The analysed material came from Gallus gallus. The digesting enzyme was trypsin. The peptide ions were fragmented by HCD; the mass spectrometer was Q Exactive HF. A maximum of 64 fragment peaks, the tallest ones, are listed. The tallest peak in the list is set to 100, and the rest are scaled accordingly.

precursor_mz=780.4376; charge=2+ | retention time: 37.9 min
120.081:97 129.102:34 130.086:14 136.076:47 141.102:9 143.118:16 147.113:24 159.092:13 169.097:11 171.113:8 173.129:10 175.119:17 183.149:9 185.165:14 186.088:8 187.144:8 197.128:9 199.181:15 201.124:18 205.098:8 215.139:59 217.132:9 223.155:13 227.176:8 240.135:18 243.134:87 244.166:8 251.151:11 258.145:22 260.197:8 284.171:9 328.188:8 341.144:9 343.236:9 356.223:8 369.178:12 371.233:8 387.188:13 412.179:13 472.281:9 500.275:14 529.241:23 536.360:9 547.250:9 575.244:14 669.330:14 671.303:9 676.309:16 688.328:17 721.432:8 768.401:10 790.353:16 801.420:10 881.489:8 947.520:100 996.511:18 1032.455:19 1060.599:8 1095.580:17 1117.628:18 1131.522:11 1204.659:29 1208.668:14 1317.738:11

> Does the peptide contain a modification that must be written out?
No, none.

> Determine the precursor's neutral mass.
A neutral mass of 1558.861 Da follows from (m/z − 1.00728) × 2.

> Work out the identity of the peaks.
947.520 → y8
243.134 → b2
215.139 → a2
136.076 → immonium Y
129.102 → y1-18
1204.659 → y11
147.113 → y1
258.145 → int. ISG
1117.628 → y10
240.135 → int. ISG-18
688.328 → int. PENAYL
575.244 → int. PENAY
500.275 → b5
130.086 → y1-17
387.188 → int. EISG
1317.738 → y12
341.144 → int. PEN
472.281 → a5
260.197 → y2
721.432 → y6
1060.599 → y9

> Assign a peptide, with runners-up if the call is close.
LEISGLPENAYLLK - 99%
Probable co-eluting peptide: HIDYFNNQVIVDLVEQQHK (3+, m/z 780.40): b2 251.151, y2 284.171, b4 529.241, y5 669.330, b5 676.309, y6 768.401, b6 790.353, y7 881.489, y8 996.511, b8 1032.455, y9 1095.580, b9 1131.522, y10 1208.668